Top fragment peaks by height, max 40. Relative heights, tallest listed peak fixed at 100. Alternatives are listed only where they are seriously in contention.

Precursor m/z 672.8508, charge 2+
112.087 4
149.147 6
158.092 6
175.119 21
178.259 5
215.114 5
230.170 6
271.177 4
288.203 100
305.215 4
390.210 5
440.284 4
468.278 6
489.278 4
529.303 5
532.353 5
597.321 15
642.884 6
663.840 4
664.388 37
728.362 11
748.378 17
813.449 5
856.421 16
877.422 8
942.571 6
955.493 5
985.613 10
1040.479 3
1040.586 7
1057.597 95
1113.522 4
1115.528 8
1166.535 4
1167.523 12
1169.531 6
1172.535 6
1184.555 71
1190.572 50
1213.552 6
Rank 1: [TMTpro]-YEMQVSAGR - confident
Modifications: a TMTpro tag on the N-terminus | Elemental formula: C51[13C]7H94N14[15N]2O18S | Theoretical neutral mass: 1343.6828 Da | Precursor mass error: +3.1 ppm | Intensity explained: 22% | Bond coverage: 6 of 8 | Protein's organism: Mus musculus | Measured neutral mass: 1343.687 Da | Stretches of unproven order: S6-G8
Peak labels:
112.087 4 immonium R-NH3
149.147 6 ?
158.092 6 y1-NH3
175.119 21 y1
178.259 5 ?
215.114 5 y2-NH3
230.170 6 ?
271.177 4 ?
288.203 100 ?
305.215 4 whole tag
390.210 5 y4
440.284 4 a1
468.278 6 b1
489.278 4 y5
529.303 5 ?
532.353 5 ?
597.321 15 b2
642.884 6 ?
663.840 4 p-H2O(2+)
664.388 37 ?
728.362 11 b3
748.378 17 y7
813.449 5 ?
856.421 16 b4
877.422 8 y8
942.571 6 ?
955.493 5 b5
985.613 10 ?
1040.479 3 ?
1040.586 7 ?
1057.597 95 ?
1113.522 4 ?
1115.528 8 ?
1166.535 4 ?
1167.523 12 ?
1169.531 6 ?
1172.535 6 ?
1184.555 71 ?
1190.572 50 ?
1213.552 6 ?

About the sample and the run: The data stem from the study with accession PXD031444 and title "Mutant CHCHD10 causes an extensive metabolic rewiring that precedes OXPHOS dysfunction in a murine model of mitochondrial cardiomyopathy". Sampled organism(s): Mus musculus. Conditions of this sample: material: heart. The protein sample was treated with trypsin for digestion. Fragmentation: HCD; instrument: Orbitrap Fusion Lumos.